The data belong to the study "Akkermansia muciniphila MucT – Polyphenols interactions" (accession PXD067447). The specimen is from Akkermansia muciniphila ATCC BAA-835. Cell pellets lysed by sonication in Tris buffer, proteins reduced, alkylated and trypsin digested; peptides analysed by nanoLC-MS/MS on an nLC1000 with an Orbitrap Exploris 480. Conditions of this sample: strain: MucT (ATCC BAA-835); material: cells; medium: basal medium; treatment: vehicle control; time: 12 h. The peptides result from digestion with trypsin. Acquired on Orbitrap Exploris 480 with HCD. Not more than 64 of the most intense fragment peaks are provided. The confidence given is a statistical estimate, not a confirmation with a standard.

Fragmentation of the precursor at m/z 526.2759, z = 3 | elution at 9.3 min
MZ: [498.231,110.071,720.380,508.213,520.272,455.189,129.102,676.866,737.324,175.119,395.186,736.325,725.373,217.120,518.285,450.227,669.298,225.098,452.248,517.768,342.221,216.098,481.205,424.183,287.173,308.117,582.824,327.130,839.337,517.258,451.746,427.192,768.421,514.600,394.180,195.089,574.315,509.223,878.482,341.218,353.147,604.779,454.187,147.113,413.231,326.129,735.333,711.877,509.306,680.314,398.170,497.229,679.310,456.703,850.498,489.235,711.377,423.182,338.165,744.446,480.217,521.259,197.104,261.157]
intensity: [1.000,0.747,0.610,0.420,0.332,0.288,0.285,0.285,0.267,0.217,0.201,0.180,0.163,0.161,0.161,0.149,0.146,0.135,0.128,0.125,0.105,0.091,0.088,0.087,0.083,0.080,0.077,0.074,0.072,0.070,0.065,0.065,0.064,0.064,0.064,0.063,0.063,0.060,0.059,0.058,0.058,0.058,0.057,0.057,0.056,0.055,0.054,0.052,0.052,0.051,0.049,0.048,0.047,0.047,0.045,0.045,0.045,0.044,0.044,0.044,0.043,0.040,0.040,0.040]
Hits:
  HSSTPGIRQHGMLR [0.90]
Modifications: none | Elemental formula: C65H109N25O19S | Precursor error: +0.4 ppm | Share of listed intensity explained: 31% | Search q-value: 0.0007 | Protein: Pyridinium-3,5-bisthiocarboxylic acid mononucleotide nickel insertion protein (larC, B2ULM9) | Taxon: Akkermansia muciniphila | Measured neutral mass: 1575.806 Da | Residues the ladder does not order: S3-T4, P5-L13
Annotation:
ion	m/z
H immonium	110.071
y1	175.119
a2	197.104
b2	225.098
internal HGM	326.129
internal QHGM	454.187
prec-18^3+	520.272
y10-17^2+	574.315
y10^2+	582.824
y12^2+	676.866
y13-18^2+	711.377
y13-18^2+ M+1	711.877
y13^2+	720.380